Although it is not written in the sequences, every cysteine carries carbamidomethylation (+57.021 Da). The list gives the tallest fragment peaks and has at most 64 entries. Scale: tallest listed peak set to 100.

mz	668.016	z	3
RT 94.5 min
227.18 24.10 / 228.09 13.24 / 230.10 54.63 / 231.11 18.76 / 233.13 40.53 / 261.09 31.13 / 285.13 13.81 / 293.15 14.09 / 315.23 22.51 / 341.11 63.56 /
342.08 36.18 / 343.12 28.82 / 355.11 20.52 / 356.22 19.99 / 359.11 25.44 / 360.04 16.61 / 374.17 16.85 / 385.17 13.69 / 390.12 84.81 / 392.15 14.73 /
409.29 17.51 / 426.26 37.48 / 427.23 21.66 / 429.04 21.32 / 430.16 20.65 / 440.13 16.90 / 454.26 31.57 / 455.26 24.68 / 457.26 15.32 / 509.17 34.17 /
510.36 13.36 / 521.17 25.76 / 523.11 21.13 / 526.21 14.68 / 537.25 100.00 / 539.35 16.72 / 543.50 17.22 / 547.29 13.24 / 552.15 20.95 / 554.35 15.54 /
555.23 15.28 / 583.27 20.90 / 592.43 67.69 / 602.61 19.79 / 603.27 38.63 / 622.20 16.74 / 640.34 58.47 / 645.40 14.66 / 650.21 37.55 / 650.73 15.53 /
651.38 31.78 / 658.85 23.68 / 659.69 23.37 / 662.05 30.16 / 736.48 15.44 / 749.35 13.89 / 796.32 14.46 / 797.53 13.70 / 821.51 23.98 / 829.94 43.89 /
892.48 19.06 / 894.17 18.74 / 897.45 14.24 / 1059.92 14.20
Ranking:
  EVLLKTLWGDYYINM(+15.99)K | probable
  EVLLKTLW(+15.99)GDYYINMK | unlikely
PTMs: oxidation on M15
Formula: C94H144N20O26S
Calculated mass: 2001.0281 Da
Share of listed intensity explained: 15%
Protein: Elongation factor-like GTPase 1 (Efl1, Q8C0D5)
Protein positions: 261-276
Species: Mus musculus
Neutral mass: 2001.026 Da
Residues the ladder does not order: E1-K5, T6-L7, W8-Y12, I13-K16
Assigned peaks (best match): 390.12 [y3-H2O], 603.27 [y9^2], 261.09 [y4^2], 662.05 [parent-H2O^3], 521.17 [y4], 583.27 [b5], 650.73 [b11-H2O^2 or y10-H2O^2]

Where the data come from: Taxonomy: Mus musculus. Recorded for this sample: material: oncogene-expressing (E1A, HRas G12V) mouse embryonic fibroblasts; genotype: control shRNA (Renilla); medium: DMEM with 10% FBS. The peptides result from digestion with trypsin. MS instrument: Orbitrap Eclipse | fragmentation: HCD. MS2 resolution: low (0.5 m/z tolerance).